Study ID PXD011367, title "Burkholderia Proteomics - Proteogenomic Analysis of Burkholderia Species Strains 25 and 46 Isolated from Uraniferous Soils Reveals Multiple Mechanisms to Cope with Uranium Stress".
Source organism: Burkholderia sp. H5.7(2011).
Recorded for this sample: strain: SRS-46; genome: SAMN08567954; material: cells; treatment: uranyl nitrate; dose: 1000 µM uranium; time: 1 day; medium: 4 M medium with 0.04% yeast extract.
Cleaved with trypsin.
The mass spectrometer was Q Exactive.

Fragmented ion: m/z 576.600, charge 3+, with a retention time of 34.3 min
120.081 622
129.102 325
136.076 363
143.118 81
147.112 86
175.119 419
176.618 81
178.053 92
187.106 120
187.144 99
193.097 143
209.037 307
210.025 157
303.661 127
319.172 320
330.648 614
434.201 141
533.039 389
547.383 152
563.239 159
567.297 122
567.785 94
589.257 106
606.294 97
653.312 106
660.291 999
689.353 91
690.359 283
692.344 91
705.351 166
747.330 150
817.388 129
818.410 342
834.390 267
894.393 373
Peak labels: 120.08 (imm. F) | 175.12 (y1) | 319.17 (y3) | 330.65 (y6++) | 434.20 (y4) | 563.24 (y5) | 589.26 (b5-NH3) | 606.29 (b5) | 660.29 (y6) | 705.35 (b6) | 747.33 (y7) | 817.39 (b7-NH3) | 834.39 (b7) | 894.39 (y8)
Proposed peptide: KFTDNVEFSPEDGSR
Estimated probability: 0.99
Formula: C74H110N20O28 | Monoisotopic mass: 1726.7798 Da | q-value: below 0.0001 | Measured neutral mass: 1726.778 Da | Stretches of unproven order: K1-N5, G13-S14